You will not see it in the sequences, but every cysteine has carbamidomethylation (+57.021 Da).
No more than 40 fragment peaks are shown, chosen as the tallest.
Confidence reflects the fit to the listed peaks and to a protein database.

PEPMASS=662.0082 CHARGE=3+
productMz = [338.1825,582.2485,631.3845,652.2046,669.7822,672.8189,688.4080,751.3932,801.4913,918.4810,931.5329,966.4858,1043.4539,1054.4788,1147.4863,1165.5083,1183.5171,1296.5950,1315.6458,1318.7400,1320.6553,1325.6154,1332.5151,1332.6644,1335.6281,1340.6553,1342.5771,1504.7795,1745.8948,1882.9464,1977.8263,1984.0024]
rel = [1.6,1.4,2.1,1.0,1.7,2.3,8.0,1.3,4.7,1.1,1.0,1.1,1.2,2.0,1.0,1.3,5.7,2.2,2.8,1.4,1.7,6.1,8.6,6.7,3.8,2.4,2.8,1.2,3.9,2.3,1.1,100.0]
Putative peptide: THDKEGVSEAELGGTGLKR (90%)
Molecular formula: C82H138N26O31
Calculated mass: 1983.0021 Da
Intensity explained: 71%
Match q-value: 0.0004
Protein match: Microtubule cross-linking factor 2 (Mtcl2, E1U8D0)
Residues whose order the peaks leave open: D3-A10, G14-R19
What each peak is:
mz,ion
631.3845,y6
688.4080,y7
801.4913,y8
1745.8948,y17
1882.9464,y18
1054.4788,b10
1183.5171,b11
1296.5950,b12
1165.5083,b11-H2O
1984.0024,p

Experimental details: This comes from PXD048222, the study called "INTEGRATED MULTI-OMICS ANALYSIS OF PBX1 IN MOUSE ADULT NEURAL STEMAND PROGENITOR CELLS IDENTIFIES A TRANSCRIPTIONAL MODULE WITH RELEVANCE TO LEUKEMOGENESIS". The biological source of the sample is Mus musculus. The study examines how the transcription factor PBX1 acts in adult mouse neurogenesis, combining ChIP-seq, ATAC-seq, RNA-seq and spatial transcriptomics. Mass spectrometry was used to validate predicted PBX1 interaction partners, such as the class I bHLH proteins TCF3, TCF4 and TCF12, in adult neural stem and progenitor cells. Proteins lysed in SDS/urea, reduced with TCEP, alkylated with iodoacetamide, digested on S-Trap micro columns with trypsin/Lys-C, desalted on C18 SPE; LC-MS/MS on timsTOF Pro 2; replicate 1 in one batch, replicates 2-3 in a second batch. The proteins underwent trypsin digestion. Instrument: timsTOF Pro 2. The peak lists were processed by MaxQuant, which moves fragments of known charge to their 1+ m/z.